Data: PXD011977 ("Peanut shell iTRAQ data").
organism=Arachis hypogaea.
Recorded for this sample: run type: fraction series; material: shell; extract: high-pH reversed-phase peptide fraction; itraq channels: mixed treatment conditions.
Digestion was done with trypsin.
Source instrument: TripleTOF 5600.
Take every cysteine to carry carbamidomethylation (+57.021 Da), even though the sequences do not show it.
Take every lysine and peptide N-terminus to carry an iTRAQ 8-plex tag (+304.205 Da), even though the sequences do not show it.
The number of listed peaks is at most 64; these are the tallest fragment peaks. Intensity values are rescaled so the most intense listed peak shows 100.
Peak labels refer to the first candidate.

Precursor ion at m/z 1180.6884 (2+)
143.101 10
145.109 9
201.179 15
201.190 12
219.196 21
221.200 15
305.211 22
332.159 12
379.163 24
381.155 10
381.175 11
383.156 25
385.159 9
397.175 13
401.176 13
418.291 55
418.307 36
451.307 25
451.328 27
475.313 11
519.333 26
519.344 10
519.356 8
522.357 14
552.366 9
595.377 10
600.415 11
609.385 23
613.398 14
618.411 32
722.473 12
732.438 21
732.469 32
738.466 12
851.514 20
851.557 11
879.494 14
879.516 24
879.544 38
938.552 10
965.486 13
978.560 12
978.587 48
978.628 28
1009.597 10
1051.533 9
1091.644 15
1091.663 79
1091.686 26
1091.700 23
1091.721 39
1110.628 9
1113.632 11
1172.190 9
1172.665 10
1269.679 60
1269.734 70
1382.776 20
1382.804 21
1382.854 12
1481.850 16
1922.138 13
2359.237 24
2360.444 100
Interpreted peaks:
305.211 tag ion
332.159 PYA internal
418.291 b1
519.344 b2
522.357 y2
609.385 y3
618.411 b3
722.473 y4
732.438 y11-H2O++
732.469 b4
851.514 y5
879.516 b5
938.552 y6
978.587 b6
1009.597 y7
1091.686 b7
1172.190 precursor-NH3++
1172.665 y8
1269.679 y9
1382.776 y10
1481.850 y11
Peptide candidates:
#1 LTVNFVLPYASELSAK: almost certain, 99%
Modifications: only the fixed ones
Matched intensity: 35%
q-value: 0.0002
Neutral mass: 2359.362 Da